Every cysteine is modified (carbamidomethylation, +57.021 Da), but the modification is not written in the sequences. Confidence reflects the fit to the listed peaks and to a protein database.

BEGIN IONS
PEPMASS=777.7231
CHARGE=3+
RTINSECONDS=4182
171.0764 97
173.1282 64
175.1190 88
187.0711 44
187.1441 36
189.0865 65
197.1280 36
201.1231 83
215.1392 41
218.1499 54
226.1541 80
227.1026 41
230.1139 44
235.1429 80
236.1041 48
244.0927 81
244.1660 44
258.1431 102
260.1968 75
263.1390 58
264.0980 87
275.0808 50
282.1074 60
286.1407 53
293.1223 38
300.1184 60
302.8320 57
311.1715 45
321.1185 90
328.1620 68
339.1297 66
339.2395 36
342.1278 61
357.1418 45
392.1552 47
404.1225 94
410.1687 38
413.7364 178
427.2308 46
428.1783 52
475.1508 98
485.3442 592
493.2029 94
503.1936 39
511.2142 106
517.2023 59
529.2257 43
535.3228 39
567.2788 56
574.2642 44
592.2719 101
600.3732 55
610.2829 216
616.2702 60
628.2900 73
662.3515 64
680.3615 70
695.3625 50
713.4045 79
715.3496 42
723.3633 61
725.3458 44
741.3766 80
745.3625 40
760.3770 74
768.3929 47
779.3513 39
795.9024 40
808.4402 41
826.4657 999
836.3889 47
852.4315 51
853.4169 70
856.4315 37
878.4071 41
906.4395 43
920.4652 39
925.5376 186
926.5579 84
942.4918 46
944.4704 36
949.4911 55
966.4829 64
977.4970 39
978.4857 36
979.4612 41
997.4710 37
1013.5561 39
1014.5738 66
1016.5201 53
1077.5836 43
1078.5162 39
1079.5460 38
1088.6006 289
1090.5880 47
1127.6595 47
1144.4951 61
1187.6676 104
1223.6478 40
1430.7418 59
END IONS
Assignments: 826.4657 y7 | 485.3442 y4 | 1088.6006 y9 | 610.2829 b6-H2O | 925.5376 y8 | 413.7364 y7^2+ | 511.2142 b5-H2O | 1187.6676 y10 | 404.1225 internal CGGE | 201.1231 internal TV | 244.0927 internal GGE | 226.1541 internal PK | 741.3766 b7 | 235.1429 internal VY-CO | 260.1968 y2 | 628.2900 b6 | 680.3615 internal PEDPKL | 339.1297 b3-H2O | 173.1282 internal TV-CO | 342.1278 internal PED | 723.3633 b7-H2O | 1144.4951 b11 | 282.1074 b2-H2O | 300.1184 b2 | 1430.7418 y13 | 263.1390 internal VY | 567.2788 internal PEDPK | 600.3732 y5 | 1016.5201 y19^2+ | 286.1407 internal GEV | 428.1783 b4 | 852.4315 y15^2+ | 275.0808 internal CGG | 357.1418 b3 | 230.1139 internal GAT | 187.0711 internal GE | 529.2257 b5 | 227.1026 internal PE | 795.9024 y14^2+ | 410.1687 b4-H2O | 339.2395 internal PKL | 197.1280 internal VP
Rank 1: (+42.01)-EQGATVLCGGEVYVPEDPKLK (85%); else anything else (15%)
Modified residues: acetylation on the N-terminus; Source protein: 4-trimethylaminobutyraldehyde dehydrogenase (Aldh9a1, Q9JLJ2); Order taken from the database: E1-Q2, G9-E11, P15-E16, P18-K19, L20-K21

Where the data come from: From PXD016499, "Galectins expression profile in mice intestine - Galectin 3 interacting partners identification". Taxon: Mus musculus. Conditions of this sample: strain: C57BL/6; material: jejunum enterocytes. Enzyme used for proteolysis: trypsin. Fragmentation technique: HCD.